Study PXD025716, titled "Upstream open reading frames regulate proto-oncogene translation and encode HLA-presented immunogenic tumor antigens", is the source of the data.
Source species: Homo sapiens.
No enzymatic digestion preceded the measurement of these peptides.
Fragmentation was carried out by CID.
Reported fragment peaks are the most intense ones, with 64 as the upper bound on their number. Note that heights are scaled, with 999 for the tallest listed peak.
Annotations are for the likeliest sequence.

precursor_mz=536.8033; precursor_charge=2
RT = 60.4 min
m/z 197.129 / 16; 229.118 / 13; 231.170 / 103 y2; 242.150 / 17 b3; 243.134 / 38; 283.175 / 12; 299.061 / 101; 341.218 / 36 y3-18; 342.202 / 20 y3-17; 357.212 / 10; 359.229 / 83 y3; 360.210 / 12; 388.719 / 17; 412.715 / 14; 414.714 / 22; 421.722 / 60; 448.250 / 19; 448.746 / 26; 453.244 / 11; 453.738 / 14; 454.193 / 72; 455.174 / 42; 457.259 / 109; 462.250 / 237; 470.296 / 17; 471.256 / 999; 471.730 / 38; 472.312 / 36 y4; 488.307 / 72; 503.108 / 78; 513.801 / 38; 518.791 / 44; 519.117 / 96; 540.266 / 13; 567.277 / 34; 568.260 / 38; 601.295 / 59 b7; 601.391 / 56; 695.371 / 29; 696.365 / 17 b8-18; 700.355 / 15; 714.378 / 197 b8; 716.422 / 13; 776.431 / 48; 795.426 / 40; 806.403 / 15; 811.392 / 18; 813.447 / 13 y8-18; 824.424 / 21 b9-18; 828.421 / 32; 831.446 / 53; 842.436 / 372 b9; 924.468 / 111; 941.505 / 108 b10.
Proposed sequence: GLAQGSSIQVI
Conf.: 0.45
Close rivals: SRDELLQVL 0.45
More than one peptide fits the precursor and some of the fragments.
Precursor neutral mass: 1071.592 Da
Further peaks fit a co-eluting peptide: QLDDLKVEL [z=2] - y3 360.210, y4 488.307, y5 601.391, y6 716.422, y7 831.446